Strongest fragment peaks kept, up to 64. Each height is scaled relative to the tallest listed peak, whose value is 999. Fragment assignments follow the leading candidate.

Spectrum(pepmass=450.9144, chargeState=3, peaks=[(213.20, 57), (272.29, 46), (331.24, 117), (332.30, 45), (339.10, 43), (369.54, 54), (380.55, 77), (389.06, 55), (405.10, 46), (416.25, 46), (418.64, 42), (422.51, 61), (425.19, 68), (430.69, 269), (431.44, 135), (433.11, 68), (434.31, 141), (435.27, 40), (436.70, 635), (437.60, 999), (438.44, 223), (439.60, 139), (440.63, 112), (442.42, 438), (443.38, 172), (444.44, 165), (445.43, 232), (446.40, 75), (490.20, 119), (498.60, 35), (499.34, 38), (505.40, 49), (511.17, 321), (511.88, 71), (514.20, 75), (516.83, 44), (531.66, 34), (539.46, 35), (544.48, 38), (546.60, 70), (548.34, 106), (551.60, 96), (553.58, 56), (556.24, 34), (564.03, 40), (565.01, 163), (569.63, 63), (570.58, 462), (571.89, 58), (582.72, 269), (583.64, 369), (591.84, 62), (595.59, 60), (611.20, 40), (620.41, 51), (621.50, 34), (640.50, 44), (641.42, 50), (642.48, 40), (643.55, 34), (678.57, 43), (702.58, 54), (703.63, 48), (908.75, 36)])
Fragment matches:
b(10)++: 511.17
y(11)++: 582.72
y(10)++: 490.20
y(3)+: 331.24
b(11)++: 539.46
Best hit: DAWVHGAAVLGVR
Assignment confidence: fairly confident
Precursor mass error: +0.7 ppm
Intensity explained: 11%
Bond coverage: 4 of 12
Observed mass: 1349.721 Da
Order taken from the database: D1-A2, V4-L10, V12-R13

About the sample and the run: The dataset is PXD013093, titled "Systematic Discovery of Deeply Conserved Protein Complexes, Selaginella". Sample organism: Selaginella moellendorffii. The digesting enzyme was trypsin. Measured on Orbitrap Fusion Lumos. Fragment tolerance: 0.5 m/z.